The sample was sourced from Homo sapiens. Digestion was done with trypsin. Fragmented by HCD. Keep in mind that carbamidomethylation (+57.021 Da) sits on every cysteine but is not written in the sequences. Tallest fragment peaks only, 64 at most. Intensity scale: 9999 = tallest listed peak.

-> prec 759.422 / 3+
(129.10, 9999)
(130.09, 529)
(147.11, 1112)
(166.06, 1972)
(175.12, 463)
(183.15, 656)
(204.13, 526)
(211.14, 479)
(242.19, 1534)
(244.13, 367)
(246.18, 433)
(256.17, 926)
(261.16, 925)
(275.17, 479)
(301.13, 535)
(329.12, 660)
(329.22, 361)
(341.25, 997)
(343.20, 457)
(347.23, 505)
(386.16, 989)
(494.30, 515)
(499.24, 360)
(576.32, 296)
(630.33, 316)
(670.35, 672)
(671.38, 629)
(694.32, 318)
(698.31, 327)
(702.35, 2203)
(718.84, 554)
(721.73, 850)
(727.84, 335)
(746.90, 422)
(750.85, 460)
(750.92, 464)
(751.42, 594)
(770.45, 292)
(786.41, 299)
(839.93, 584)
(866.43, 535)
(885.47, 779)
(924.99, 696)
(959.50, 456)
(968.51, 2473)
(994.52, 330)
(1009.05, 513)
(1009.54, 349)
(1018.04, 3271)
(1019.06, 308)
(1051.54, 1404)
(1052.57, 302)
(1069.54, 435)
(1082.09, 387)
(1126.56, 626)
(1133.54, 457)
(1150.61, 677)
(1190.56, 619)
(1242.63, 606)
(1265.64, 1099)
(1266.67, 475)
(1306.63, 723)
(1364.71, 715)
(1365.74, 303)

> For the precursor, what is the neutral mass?
The calculation (m/z − 1.00728) × 3 returns 2275.244 Da.

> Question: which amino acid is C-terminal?
K = lysine.

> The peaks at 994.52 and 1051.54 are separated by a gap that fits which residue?
Subtraction gives 57.02, which matches the residue mass of glycine (G) (57.02).

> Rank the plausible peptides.
1) IKVSGLGEKVDVGKDQEFTVK (confidence 0.99)

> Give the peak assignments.
147.11 [y1] | 246.18 [y2] | 347.23 [y3] | 494.30 [y4] | 866.43 [y7] | 994.52 [y8] | 1051.54 [y9] | 1150.61 [y10] | 1265.64 [y11] | 1364.71 [y12] | 746.90 [y13²⁺] | 839.93 [y15²⁺] | 924.99 [y17²⁺] | 968.51 [y18²⁺] | 1018.04 [y19²⁺] | 1082.09 [y20²⁺] | 721.73 [y20³⁺] | 242.19 [b2] | 341.25 [b3] | 129.10 [y1-H2O] | 130.09 [y1-NH3] | 329.22 [y3-H2O] | 959.50 [y18-H2O²⁺] | 244.13 [int(VSG)] | 343.20 [int(KVD)]